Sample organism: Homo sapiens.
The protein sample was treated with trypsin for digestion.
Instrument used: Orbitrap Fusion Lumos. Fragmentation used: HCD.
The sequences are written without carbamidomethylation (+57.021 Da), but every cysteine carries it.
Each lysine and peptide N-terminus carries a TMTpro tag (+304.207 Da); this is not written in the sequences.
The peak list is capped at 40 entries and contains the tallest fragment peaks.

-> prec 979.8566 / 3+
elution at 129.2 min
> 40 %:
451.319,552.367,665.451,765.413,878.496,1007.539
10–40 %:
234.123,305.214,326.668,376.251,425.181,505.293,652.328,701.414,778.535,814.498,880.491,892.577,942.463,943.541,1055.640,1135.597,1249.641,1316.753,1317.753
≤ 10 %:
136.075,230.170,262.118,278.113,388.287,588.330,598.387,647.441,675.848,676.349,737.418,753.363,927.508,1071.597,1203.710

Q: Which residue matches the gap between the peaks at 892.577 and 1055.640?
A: Gap of 163.063 observed, consistent with residue mass 163.063 for tyrosine (Y).

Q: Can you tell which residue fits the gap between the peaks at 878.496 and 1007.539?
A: The spacing of 129.043 matches glutamate (E), whose residue mass is 129.043.

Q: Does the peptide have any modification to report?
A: Yes, the peptide bears oxidation on M3.

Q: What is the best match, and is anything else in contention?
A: AEM(ox)IIEQNTDGVNFYNILTK, 99%

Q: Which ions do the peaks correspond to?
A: 136.075 is immonium Y, 234.123 is int NF-CO, 262.118 is int NF, 278.113 is int YN, 305.214 is tag ion, 376.251 is b1, 425.181 is int NFY, 451.319 is y1, 505.293 is b2, 552.367 is y2, 588.330 is b3-CH4SO, 647.441 is y3-H2O, 652.328 is b3, 665.451 is y3, 701.414 is b4-CH4SO, 737.418 is a4, 765.413 is b4, 778.535 is y4, 814.498 is b5-CH4SO, 878.496 is b5, 892.577 is y5, 943.541 is b6-CH4SO, 1007.539 is b6, 1055.640 is y6, 1071.597 is b7-CH4SO, 1135.597 is b7, 1249.641 is b8, 1316.753 is y8, 1317.753 is y8 iso1

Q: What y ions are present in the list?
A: y1, y2, y3, y4, y5, y6 and y8.

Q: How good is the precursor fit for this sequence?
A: m/z calculated: 979.8556. Resulting error: +1.0 ppm.

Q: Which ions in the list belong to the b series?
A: b1, b2, b3, b4, b5, b6, b7 and b8.

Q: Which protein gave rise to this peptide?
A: Retinoid-inducible serine carboxypeptidase (SCPEP1, Q9HB40), residues 256 to 275.